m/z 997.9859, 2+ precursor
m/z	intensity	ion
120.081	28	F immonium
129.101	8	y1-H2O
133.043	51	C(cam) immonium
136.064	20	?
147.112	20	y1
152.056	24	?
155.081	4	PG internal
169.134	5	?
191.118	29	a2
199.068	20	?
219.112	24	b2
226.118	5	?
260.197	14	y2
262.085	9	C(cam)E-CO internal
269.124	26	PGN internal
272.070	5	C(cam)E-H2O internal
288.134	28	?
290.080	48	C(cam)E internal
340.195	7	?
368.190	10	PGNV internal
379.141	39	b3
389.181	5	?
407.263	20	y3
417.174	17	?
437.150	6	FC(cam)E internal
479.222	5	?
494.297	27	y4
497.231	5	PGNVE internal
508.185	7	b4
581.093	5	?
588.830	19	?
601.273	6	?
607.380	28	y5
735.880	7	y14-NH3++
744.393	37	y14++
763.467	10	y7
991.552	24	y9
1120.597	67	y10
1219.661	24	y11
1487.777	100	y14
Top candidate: AFC(cam)EPGNVENNGVLSFIK [almost certain, 99%]
PTMs: carbamidomethylation on C3
Calculated monoisotopic mass: 1993.9568 Da
Share of listed intensity explained: 81%
Backbone bonds with an ion: 12 of 17
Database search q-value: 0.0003
Source protein: Tyrosine--tRNA ligase, cytoplasmic (YARS1, P54577)
Organism: Homo sapiens
Neutral mass: 1993.957 Da
Order taken from the database: A1-F2, P5-N7, G12-V13

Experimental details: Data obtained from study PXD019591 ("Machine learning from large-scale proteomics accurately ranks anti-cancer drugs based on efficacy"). Biological source: Homo sapiens. Recorded for this sample: material: cancer cell line. Proteolysis: trypsin. The measurements were made on Q Exactive Plus.